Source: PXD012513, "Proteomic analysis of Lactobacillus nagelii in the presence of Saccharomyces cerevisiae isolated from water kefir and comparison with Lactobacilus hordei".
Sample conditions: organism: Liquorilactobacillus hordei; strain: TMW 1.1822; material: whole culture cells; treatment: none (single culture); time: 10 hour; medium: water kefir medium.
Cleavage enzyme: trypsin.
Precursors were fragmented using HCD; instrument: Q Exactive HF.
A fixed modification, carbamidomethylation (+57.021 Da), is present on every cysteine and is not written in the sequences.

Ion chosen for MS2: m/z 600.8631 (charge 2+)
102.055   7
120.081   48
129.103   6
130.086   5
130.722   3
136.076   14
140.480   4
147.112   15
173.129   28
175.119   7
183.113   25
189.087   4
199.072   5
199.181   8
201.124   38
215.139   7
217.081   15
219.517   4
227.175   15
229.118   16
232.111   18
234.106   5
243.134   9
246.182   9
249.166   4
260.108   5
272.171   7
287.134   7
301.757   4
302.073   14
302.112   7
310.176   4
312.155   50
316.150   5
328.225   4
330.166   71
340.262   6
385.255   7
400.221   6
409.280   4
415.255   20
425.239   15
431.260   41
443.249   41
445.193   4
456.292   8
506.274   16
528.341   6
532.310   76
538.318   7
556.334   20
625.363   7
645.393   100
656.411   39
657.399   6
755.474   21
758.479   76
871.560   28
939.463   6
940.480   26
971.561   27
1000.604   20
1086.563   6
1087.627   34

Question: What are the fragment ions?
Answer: 645.393 y6; 758.479 y7; 532.310 y5; 330.166 b3; 312.155 b3-H2O; 443.249 b4; 431.260 y4; 201.124 b2; 1087.627 y10; 173.129 a2; 871.560 y8; 183.113 b2-H2O; 1000.604 y9; 415.255 a4; 556.334 b5; 227.175 internal-LL; 217.081 internal-SE; 147.112 y1; 425.239 b4-H2O; 246.182 y2; 243.134 internal-EL; 199.181 internal-LL-CO; 215.139 internal-IT; 102.055 E immonium; 538.318 b5-H2O; 287.134 internal-TGQ; 129.103 y1-H2O; 400.221 internal-ITGQ; 528.341 a5; 340.262 internal-LLI; 130.086 y1-NH3; 199.072 internal-SE-H2O; 189.087 internal-SE-CO; 328.225 internal-LIT

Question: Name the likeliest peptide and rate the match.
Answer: LSELLITGQVK [high, 99%]